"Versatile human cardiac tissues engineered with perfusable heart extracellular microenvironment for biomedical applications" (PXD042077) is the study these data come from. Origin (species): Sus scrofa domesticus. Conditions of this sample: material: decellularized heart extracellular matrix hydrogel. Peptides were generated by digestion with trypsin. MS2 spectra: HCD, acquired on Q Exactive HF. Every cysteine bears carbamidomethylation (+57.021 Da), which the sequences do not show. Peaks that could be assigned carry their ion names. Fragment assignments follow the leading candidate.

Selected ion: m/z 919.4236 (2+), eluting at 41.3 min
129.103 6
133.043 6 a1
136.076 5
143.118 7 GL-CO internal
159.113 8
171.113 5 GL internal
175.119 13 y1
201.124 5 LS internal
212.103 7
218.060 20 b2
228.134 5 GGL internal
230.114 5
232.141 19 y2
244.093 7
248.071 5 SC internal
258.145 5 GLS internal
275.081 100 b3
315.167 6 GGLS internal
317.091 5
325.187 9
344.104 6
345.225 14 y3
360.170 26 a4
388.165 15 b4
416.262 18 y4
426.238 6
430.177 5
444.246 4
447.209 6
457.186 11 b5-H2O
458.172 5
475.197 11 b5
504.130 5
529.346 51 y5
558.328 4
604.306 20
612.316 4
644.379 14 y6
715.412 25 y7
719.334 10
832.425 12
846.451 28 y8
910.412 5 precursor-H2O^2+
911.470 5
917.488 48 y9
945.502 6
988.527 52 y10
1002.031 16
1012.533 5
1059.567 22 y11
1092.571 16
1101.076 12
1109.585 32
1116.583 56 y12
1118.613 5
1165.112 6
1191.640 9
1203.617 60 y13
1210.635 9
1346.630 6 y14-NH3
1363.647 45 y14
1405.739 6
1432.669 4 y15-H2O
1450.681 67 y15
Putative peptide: CGGLSCSGAAAMADLALGR
Probability correct: 0.99
PTMs: only the fixed ones; Elemental formula: C72H124N24O26S3; Explained intensity: 74%; Bonds covered: 17 of 18; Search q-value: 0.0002; Order not fixed by the main ion series: C1-G2